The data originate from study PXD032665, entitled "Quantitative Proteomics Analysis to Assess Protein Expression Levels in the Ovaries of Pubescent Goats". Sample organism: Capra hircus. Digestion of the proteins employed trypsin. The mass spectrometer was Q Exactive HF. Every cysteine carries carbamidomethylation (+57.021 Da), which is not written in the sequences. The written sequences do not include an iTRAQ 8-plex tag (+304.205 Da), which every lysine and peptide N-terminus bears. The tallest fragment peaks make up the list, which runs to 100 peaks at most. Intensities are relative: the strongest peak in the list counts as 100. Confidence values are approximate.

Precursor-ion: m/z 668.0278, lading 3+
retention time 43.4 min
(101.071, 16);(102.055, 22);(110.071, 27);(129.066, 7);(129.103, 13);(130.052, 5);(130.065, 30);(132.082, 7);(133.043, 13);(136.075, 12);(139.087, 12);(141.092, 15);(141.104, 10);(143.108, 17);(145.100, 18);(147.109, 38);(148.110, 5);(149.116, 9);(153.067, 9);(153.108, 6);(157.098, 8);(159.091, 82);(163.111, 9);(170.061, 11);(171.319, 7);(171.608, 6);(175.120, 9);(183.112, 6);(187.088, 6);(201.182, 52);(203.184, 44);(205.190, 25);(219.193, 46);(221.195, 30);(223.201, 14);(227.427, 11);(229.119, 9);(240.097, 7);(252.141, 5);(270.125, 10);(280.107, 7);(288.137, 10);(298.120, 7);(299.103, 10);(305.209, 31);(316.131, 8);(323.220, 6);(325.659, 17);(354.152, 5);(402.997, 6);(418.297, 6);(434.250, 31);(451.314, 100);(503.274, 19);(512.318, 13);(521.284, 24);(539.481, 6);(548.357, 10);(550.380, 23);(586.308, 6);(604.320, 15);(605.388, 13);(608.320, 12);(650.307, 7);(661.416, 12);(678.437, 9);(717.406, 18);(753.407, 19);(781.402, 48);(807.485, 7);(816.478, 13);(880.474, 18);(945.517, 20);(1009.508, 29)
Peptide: ESM(+15.99)LVEWEQVK - almost certain, 99%
Formula: C75[13C]14H144N20[15N]2O27S; Calculated monoisotopic mass: 2001.0702 Da; Precursor error: -4.3 ppm; Bonds covered: 9 of 10; From protein: Nuclear pore complex protein Nup93 (NUP93, A0A8C2RNI1); Location: 131-141
Fragment matches:
y1	451.314
y2	550.380
y3	678.437
y4	807.485
b1	434.250
b2	521.284
b4	781.402
b5	880.474
b6	1009.508
y3-NH3	661.416
b2-H2O	503.274
b3-CH4SO	604.320
b3-H2O	650.307
b4-CH4SO	717.406
b6-CH4SO	945.517
a4	753.407
imm(Q)	101.071
imm(E)	102.055
imm(W)	159.091
intact tag	305.209